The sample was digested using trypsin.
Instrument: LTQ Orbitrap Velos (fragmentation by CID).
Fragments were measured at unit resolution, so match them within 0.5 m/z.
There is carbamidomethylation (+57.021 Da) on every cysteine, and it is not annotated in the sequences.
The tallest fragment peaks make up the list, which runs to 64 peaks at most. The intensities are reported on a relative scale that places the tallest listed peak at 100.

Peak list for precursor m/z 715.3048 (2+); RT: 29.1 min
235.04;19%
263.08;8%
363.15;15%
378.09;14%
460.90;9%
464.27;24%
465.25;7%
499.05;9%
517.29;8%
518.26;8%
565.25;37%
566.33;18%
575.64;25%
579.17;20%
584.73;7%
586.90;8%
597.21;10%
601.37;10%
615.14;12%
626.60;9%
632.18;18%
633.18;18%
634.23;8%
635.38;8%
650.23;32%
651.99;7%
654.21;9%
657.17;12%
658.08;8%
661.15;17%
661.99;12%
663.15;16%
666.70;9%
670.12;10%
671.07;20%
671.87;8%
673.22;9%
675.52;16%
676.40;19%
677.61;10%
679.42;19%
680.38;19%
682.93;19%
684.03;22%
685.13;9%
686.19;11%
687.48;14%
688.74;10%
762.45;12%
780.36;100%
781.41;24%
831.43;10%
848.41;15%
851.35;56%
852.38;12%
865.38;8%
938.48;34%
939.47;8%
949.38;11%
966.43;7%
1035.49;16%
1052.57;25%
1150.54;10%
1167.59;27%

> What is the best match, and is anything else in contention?
DFDNSASQTTSEK (99%)

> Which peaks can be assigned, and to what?
780.36 -> y7, 851.35 -> y8, 565.25 -> y5, 938.48 -> y9, 650.23 -> b6, 1167.59 -> y11, 1052.57 -> y10, 464.27 -> y4, 781.41 -> y7 iso1, 579.17 -> b5, 235.04 -> a2, 632.18 -> b6-H2O, 566.33 -> y5 iso1, 1035.49 -> y10-NH3, 363.15 -> y3, 378.09 -> b3, 852.38 -> y8 iso1, 949.38 -> b9-NH3, 939.47 -> y9 iso1, 263.08 -> b2, 865.38 -> b8, 966.43 -> b9, 584.73 -> y11 2+, 465.25 -> y4 iso1

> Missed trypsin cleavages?
Missed cleavages: none.